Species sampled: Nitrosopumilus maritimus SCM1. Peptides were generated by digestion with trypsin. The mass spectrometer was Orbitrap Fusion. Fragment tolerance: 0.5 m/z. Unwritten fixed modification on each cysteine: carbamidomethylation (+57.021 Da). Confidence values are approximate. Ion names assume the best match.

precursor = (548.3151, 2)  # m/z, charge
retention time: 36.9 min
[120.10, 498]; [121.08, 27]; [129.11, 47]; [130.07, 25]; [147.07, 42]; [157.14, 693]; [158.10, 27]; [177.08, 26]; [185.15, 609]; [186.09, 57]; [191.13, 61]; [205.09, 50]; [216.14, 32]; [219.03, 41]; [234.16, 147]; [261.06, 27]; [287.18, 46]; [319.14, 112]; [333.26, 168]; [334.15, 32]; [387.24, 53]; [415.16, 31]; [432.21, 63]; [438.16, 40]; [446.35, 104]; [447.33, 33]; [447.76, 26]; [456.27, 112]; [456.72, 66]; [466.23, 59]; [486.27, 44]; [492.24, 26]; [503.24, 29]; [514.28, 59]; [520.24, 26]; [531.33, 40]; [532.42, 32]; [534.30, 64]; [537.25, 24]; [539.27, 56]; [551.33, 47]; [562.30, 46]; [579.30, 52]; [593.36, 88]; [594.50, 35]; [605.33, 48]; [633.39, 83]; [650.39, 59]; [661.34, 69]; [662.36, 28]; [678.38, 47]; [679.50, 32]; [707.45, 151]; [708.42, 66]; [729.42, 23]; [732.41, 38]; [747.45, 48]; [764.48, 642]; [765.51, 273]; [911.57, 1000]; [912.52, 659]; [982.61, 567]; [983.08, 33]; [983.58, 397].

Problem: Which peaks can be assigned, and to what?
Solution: [(120.10, "imm F"), (129.11, "y1-H2O"), (147.07, "y1"), (157.14, "a2"), (185.15, "b2"), (216.14, "y2-H2O"), (234.16, "y2"), (333.26, "y3"), (446.35, "y4"), (447.33, "y4+i"), (456.27, "y8²⁺"), (486.27, "b5-NH3"), (503.24, "b5"), (593.36, "y5"), (594.50, "y5+i"), (633.39, "b6-NH3"), (650.39, "b6"), (707.45, "y6"), (708.42, "y6+i"), (747.45, "y7-NH3"), (764.48, "y7"), (765.51, "y7+i"), (911.57, "y8"), (912.52, "y8+i"), (982.61, "y9")]

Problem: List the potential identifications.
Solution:
#1 IAFGNFLVSK, confident

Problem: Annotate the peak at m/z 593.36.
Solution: The identity of the m/z 593.36 peak is y5: the last 5 residues (FLVSK), charge 1+.

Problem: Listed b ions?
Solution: b2, b5 and b6.

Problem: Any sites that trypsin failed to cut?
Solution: No site was missed.

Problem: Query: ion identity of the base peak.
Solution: That peak, m/z 911.57, is y8: the last 8 residues (FGNFLVSK), charge 1+.